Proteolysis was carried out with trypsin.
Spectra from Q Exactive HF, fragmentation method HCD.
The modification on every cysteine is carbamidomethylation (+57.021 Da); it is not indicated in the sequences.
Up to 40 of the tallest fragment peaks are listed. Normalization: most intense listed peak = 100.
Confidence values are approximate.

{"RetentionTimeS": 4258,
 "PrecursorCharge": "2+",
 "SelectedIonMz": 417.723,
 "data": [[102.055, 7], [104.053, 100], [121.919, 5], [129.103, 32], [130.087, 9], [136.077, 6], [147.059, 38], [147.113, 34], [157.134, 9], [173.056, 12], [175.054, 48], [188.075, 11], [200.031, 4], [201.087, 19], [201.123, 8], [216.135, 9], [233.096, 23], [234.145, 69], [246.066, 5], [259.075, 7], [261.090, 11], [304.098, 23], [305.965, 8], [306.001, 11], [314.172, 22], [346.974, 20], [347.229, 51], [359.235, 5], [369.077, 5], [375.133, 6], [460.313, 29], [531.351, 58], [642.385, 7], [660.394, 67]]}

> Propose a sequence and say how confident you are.
(carb)-MEAILSK (confidence 90%)

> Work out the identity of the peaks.
y_1+ = 147.113; y_2+ = 234.145; y_3+ = 347.229; y_4+ = 460.313; y_5+ = 531.351; y_6+ = 660.394; b_1+ = 175.054; b_2+ = 304.098; b_3+ = 375.133; y_1-H2O+ = 129.103; y_1-NH3+ = 130.087; y_2-H2O+ = 216.135; y_6-H2O+ = 642.385; a_1+ = 147.059; int(EA) = 201.087; int(LS) = 201.123; int(EAI) = 314.172; imm E = 102.055; imm M = 104.053

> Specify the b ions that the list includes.
b1, b2 and b3.

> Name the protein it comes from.
(R)-2-hydroxyisocaproyl-CoA dehydratase beta subunit (hadC, Q5U923), residues 1 to 7.

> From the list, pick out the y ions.
y1, y2, y3, y4, y5 and y6.